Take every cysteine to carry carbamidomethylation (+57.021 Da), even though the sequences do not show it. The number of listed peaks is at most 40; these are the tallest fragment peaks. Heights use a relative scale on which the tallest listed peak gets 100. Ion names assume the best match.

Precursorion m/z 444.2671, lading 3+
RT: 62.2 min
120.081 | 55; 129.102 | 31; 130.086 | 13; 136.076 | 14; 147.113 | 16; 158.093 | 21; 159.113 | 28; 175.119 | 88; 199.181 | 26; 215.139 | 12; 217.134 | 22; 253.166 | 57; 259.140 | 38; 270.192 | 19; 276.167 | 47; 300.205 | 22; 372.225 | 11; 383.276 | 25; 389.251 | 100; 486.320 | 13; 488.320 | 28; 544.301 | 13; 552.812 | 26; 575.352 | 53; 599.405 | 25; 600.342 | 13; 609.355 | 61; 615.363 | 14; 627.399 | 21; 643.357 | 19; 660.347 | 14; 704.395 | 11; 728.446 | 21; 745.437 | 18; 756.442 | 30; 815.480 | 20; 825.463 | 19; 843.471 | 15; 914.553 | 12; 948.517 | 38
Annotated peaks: {"120.081": "Imm-F", "158.093": "y1-NH3", "175.119": "y1", "199.181": "a2", "215.139": "int. IT", "259.140": "y2-NH3", "270.192": "int. LR", "276.167": "y2", "372.225": "y3-NH3", "383.276": "b3", "389.251": "y3", "488.320": "y4", "544.301": "y9-NH3^2", "552.812": "y9^2", "575.352": "y5", "599.405": "a5", "609.355": "y10^2", "627.399": "b5", "704.395": "y6", "728.446": "a6", "756.442": "b6", "815.480": "a7", "825.463": "b7-H2O", "843.471": "b7", "948.517": "y8"}
Peptide call: ILRPFESVITR
Assignment confidence: 0.99
Other contenders: none close
Monoisotopic mass: 1329.7769 Da | Error: +2.0 ppm | Share of listed intensity explained: 73% | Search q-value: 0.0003 | From protein: Alpha-amylase family protein (TDE_0107, Q73RI1) | Protein positions: 530-540 | Species: Treponema denticola | Precursor neutral mass: 1329.779 Da

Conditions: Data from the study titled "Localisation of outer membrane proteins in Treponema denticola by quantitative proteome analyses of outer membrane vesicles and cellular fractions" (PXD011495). The sample material stems from Treponema denticola ATCC 35405. SDS-PAGE for 6 min, in-gel trypsin digestion, Orbitrap (Q Exactive) LC-MS/MS, label-free quantification with MaxQuant. Recorded for this sample: strain: ATCC 35405. Digestion protease: trypsin. Fragmentation: HCD; instrument: Q Exactive.